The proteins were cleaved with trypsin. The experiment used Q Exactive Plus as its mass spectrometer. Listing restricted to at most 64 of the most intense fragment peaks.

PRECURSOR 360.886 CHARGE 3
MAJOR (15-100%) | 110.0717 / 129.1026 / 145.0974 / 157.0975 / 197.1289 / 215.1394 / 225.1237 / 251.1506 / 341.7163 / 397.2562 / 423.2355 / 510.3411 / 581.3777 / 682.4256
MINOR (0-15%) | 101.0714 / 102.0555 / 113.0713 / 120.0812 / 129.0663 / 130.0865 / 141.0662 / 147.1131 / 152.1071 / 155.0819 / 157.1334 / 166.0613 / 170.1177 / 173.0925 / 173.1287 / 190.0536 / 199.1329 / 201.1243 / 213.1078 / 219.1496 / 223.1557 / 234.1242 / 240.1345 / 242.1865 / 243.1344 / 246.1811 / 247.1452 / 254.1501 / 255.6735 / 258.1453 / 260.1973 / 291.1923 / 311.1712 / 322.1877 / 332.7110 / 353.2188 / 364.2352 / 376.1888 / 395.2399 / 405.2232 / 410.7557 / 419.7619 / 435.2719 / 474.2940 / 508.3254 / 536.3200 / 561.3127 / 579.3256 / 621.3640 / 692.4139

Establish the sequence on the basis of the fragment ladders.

At charge 3+, a precursor m/z of 360.886 gives a neutral mass of 1079.636 Da.

The y ladder begins at 19.018 (water plus a proton) and is read from the C-terminus:
y1 147.1131: +128.0953 = K
y2 260.1973: +113.0842 = L/I
y3 397.2562: +137.0589 = H
y4 510.3411: +113.0849 = L/I
y5 581.3777: +71.0366 = A
y6 682.4256: +101.0479 = T
Mass difference, last y ion to MH+: 398.22 = a gap of unknown composition

Partial sequence: (398.22 Da)TALHLK. L = Leu or Ile.

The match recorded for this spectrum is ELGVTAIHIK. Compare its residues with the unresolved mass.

398.22 Da is ELGV, whose residues add up to 398.217.
Peptide mass: 1079.634 Da (calculated).

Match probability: 0.99
Assignments:
ion	m/z
y1 +K	147.11
y2 +I	260.20
y3 +H	397.26
y3++	199.13
y4 +I	510.34
y4++	255.67
y5 +A	581.38
y5++	291.19
y6 +T	682.43
y6++	341.72
y8++ +GV	419.76
b2 +EL	243.13
y1-H2O	129.10
y1-NH3	130.09
y2-H2O	242.19
y6-H2O++	332.71
y8-H2O++	410.76
b2-H2O	225.12
a1	102.06
a2	215.14
int. GVT-H2O	240.13
int. GVT	258.15
int. AIH	322.19
int. IHI	364.24
int. TAIH	423.24
int. AIHI	435.27
imm. H	110.07